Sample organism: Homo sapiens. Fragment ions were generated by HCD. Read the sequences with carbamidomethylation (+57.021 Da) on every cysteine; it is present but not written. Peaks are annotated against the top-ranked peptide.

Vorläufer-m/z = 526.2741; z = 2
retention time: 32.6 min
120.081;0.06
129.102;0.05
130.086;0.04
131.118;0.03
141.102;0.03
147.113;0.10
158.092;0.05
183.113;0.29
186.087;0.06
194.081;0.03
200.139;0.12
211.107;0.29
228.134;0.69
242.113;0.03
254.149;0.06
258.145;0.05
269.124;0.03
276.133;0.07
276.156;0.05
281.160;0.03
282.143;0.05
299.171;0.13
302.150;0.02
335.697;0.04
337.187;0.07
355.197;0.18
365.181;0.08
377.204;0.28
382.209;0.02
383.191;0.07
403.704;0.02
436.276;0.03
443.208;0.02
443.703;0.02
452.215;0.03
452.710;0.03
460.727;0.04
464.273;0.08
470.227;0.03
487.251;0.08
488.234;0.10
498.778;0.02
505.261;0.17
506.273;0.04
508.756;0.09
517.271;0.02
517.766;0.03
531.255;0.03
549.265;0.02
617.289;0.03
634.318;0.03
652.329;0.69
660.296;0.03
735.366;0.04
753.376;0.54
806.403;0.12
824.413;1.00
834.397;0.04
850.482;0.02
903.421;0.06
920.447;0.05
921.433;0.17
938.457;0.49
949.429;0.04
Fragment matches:
* 824.413 = y7
* 228.134 = b2
* 652.329 = y5
* 753.376 = y6
* 938.457 = y8
* 211.107 = b2-NH3
* 377.204 = y3
* 505.261 = y4
* 921.433 = y8-NH3
* 299.171 = b3
* 806.403 = y7-H2O
* 200.139 = a2
* 147.113 = y1
* 488.234 = y4-NH3
* 487.251 = y4-H2O
* 383.191 = b4-NH3
* 276.133 = internal FQ
* 120.081 = immonium F
* 186.087 = internal NA
* 129.102 = y1-H2O
* 920.447 = y8-H2O
* 282.143 = b3-NH3
* 158.092 = internal NA-CO
* 258.145 = y2-H2O
* 276.156 = y2
* 735.366 = y6-H2O
* 460.727 = y8-H2O 2+
* 130.086 = y1-NH3
* 634.318 = y5-H2O
* 281.160 = b3-H2O
* 403.704 = y7-H2O 2+
* 517.271 = p-H2O 2+
* 382.209 = b4-H2O
Match: LNATFQTEK
How sure: almost certain
Other possibilities: none
Theoretical neutral mass: 1050.5346 Da; Bond coverage: 8 of 8; Source protein: Arf-GAP with dual PH domain-containing protein 2 (ADAP2, Q9NPF8); Taxon: Homo sapiens; Observed mass: 1050.534 Da; Residues whose order the peaks leave open: none